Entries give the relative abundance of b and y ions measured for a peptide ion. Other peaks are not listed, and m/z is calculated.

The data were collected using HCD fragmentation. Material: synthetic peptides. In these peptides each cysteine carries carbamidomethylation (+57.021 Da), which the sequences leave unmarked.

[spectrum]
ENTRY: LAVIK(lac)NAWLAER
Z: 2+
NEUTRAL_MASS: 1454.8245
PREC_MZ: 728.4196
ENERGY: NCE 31
Peak m/z	norm. int.	assignment
175.12	43	y1
185.13	100	b2
284.20	66	b3
304.16	8	y2
373.20	2	y6^2+
375.20	26	y3
397.28	4	b4
488.28	25	y4
530.28	9	y8^2+
586.82	10	y9^2+
597.40	2	b5
641.36	3	b11^2+
674.36	33	y5
745.40	21	y6
859.44	84	y7
968.56	2	b8
1059.56	86	y8
1081.64	1	b9
1172.64	41	y9
1271.71	10	y10
1281.72	2	b11
1342.75	2	y11

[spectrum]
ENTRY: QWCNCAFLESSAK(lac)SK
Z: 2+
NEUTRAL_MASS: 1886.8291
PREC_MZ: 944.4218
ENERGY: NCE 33
Peak m/z	norm. int.	assignment
147.11	53	y1
234.14	54	y2
315.15	40	b2
434.26	100	y3
505.30	56	y4
592.33	35	y5
679.36	94	y6
808.40	98	y7
921.49	87	y8
1068.56	76	y9
1139.59	64	y10

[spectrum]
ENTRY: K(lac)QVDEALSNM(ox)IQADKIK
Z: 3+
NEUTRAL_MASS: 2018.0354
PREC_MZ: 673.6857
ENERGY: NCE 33
Peak m/z	norm. int.	assignment
147.11	39	y1
260.20	9	y2
329.18	8	b2
574.36	6	y5
674.37	100	y12^2+
702.41	16	y6
815.50	14	y7
1076.58	30	y9
1163.61	71	y10
1276.69	15	y11

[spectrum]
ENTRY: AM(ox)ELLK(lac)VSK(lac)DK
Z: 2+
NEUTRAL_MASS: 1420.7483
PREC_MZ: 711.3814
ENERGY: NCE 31
Peak m/z	norm. int.	assignment
147.11	95	y1
219.08	86	b2
262.14	32	y2
348.12	100	b3
461.21	40	b4
462.26	23	y3
481.28	4	y7^2+
549.29	82	y4
574.29	11	b5
580.82	2	b9^2+
638.33	1	b10^2+
648.36	68	y5
774.41	6	b6
848.47	56	y6
961.56	48	y7
1074.64	19	y8
1203.68	18	y9
1275.65	1	b10

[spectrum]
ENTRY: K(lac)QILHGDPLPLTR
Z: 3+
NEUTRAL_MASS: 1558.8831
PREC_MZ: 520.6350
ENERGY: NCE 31
Peak m/z	norm. int.	assignment
175.12	9	y1
243.66	26	y4^2+
276.17	7	y2
329.18	13	b2
346.71	5	b5^2+
348.72	4	y6^2+
375.22	1	b6^2+
389.25	5	y3
432.73	44	b7^2+
442.27	9	b3
481.26	6	b8^2+
486.30	100	y4
503.28	23	y9^2+
537.80	2	b9^2+
555.35	3	b4
559.82	2	y10^2+
616.36	2	y11^2+
680.39	3	y12^2+
692.41	2	b5
696.44	35	y6
749.43	1	b6
811.47	2	y7
864.46	25	b7
868.49	11	y8
961.51	8	b8
1005.55	2	y9
1074.59	3	b9
1118.63	1	y10

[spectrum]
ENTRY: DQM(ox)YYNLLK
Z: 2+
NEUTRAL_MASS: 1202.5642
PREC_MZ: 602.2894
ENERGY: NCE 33
Peak m/z	norm. int.	assignment
147.11	100	y1
244.09	71	b2
244.17	10	y4^2+
260.20	86	y2
373.28	17	y3
391.13	32	b3
487.32	37	y4
650.39	49	y5
813.45	59	y6
960.49	36	y7

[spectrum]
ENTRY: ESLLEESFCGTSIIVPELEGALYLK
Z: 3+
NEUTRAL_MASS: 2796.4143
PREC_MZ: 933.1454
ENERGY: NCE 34
Peak m/z	norm. int.	assignment
147.11	44	y1
217.08	17	b2
330.17	21	b3
423.26	13	y3
566.82	18	y10^2+
664.40	17	y6
1132.62	100	y10
1234.64	25	y22^2+
1344.78	17	y12

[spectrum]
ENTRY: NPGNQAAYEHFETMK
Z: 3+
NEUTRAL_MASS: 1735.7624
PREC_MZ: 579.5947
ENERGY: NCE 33
Peak m/z	norm. int.	assignment
147.11	73	y1
212.10	37	b2
269.12	22	b3
278.15	27	y2
379.20	32	y3
396.69	66	y6^2+
461.21	19	y7^2+
508.24	27	y4
511.23	6	b5
542.74	70	y8^2+
578.26	100	y9^2+
582.26	3	b6
613.78	66	y10^2+
653.30	6	b7
655.31	74	y5
677.81	8	y11^2+
734.83	15	y12^2+
763.34	23	y13^2+
792.37	83	y6
811.87	6	y14^2+
921.41	48	y7
1084.48	55	y8
1155.51	48	y9
1226.55	36	y10

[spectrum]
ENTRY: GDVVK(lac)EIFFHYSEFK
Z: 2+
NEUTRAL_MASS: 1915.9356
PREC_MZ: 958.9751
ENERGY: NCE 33
Peak m/z	norm. int.	assignment
147.11	26	y1
173.06	6	b2
272.12	100	b3
294.18	27	y2
371.19	25	b4
510.26	25	y4
571.31	20	b5
673.32	31	y5
700.35	16	b6
810.38	50	y6
957.45	36	y7
960.50	8	b8
1104.51	58	y8
1217.60	33	y9
1346.64	43	y10
1546.76	38	y11
1645.83	15	y12

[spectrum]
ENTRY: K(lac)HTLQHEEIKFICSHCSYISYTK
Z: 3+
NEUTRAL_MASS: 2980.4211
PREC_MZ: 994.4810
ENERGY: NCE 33
Peak m/z	norm. int.	assignment
147.11	41	y1
248.16	28	y2
338.18	18	b2
439.23	100	b3
552.31	41	b4
788.93	15	b12^2+

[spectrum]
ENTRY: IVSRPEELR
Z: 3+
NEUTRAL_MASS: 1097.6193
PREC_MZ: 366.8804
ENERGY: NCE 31
Peak m/z	norm. int.	assignment
175.12	9	y1
213.16	5	b2
288.20	20	y2
300.19	1	b3
322.17	4	y5^2+
400.22	3	y6^2+
406.22	1	b7^2+
417.25	2	y3
443.74	100	y7^2+
493.27	84	y8^2+
546.29	1	y4
643.34	11	y5
799.44	1	y6
811.43	1	b7